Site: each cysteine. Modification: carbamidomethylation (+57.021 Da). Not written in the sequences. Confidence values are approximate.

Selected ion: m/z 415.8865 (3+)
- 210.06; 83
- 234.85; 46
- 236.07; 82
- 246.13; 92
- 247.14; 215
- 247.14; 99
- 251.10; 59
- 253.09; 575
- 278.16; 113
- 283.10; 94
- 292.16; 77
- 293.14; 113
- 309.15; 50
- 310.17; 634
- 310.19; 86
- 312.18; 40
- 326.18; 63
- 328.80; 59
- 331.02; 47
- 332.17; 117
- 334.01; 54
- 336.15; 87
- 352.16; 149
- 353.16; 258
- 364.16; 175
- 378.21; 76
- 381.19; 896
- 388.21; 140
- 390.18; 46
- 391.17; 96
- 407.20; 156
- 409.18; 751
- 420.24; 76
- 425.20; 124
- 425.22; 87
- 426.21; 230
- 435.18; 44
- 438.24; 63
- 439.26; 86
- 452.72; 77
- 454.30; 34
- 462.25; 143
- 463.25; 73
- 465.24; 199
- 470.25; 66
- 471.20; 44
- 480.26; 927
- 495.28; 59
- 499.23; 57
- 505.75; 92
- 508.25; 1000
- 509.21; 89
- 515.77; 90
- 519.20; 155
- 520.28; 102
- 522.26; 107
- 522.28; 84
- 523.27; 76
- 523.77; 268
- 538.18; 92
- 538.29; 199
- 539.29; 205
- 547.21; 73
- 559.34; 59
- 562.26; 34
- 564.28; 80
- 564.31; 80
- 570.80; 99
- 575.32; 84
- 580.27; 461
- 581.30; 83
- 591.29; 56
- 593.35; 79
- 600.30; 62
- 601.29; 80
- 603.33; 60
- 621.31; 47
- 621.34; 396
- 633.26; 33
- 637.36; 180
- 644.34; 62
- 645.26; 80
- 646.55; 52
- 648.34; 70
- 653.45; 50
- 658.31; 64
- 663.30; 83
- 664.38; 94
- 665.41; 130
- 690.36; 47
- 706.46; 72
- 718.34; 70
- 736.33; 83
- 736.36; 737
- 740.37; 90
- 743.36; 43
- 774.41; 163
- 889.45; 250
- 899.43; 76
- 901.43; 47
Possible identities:
1. SIGVDHVIDYK, probability 90%
Mods: none | Theoretical neutral mass: 1244.6401 Da | Precursor mass error: -1.9 ppm | Matched intensity: 14% | Cleavages seen: 7 of 10 | Protein's organism: Caulobacter vibrioides
Matched peaks: y2+ = 310.17 | y3-H2O+ = 407.20 | y3+ = 425.20 | y4-H2O+ = 520.28 | y9++ = 523.27 | y4+ = 538.29 | y10-H2O++ = 570.80 | b6-H2O+ = 591.29 | y5+ = 637.36 | b7-H2O+ = 690.36 | y6+ = 774.41 | y7+ = 889.45

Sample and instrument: The analysed material came from Caulobacter vibrioides NA1000. Sample conditions: strain: NA1000; material: whole cells. Digestion: trypsin. The measurements were made on timsTOF Pro.